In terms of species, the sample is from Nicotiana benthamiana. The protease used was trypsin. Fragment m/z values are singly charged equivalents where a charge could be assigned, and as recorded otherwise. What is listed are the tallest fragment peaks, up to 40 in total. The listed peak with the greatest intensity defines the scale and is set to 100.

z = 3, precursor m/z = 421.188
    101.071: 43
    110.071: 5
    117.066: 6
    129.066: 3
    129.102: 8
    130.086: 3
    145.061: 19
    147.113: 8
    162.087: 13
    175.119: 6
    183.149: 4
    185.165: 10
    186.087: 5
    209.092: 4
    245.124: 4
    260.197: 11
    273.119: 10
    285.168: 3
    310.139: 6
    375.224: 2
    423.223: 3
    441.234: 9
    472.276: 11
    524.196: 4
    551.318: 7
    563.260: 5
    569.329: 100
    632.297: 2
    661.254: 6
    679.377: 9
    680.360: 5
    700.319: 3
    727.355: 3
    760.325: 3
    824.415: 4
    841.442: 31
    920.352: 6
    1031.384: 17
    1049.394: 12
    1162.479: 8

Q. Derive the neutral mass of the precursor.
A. 1260.542 Da, where the mass equals 3 times (m/z − 1.00728).

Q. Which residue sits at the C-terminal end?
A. Residue: lysine (K).

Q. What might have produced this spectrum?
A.
1) VIEC[+57.0215]VHC[+57.0215]GC[+57.0215]K, 99%

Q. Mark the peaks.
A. 110.071 imm(H), 129.102 y1-H2O, 130.086 y1-NH3, 147.113 y1, 185.165 a2, 524.196 y4, 661.254 y5, 760.325 y6, 920.352 y7, 1031.384 y8-H2O, 1049.394 y8, 1162.479 y9

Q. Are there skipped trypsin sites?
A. There are none.